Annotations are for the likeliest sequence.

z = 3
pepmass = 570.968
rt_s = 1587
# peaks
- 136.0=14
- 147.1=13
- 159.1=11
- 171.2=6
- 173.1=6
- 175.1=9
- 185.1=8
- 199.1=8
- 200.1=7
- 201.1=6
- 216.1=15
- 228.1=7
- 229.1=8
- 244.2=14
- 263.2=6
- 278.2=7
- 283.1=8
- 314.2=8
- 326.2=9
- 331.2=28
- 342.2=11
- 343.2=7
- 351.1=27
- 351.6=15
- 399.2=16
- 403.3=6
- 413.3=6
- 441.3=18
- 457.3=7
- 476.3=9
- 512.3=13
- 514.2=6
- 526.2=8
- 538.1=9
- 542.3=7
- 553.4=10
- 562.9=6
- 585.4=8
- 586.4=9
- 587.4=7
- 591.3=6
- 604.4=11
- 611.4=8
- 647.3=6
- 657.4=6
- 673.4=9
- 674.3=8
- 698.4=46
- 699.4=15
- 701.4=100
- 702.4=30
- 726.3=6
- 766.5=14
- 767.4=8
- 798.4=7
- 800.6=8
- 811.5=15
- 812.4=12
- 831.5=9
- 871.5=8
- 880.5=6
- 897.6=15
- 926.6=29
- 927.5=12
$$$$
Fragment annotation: 175.1 is y1 | 476.3 is y4 | 604.4 is y5 | 701.4 is y6 | 538.1 is y9++ | 342.2 is b3 | 441.3 is b4 | 766.5 is b7 | 897.6 is b8 | 586.4 is y5-H2O | 880.5 is b8-NH3 | 314.2 is a3 | 413.3 is a4 | 702.4 is y6 isotope | 767.4 is b7 isotope
Top candidate: INNVPVEMIPQETAR
ID confidence: near certain
Elemental formula: C73H123N21O24S
Calculated mass: 1709.8771 Da
Matched intensity: 33%
Bonds covered: 9 of 14
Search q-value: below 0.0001

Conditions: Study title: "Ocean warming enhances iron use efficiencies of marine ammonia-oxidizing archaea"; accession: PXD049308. Sample source (organism): Nitrosopumilus maritimus SCM1. Experimental condition: strain: SCM1; material: whole cells; medium: trace metal clean medium with 1 mM ammonia. The digesting enzyme was trypsin. Acquisition was done on Orbitrap Fusion. MS2 resolution: low (0.5 m/z tolerance).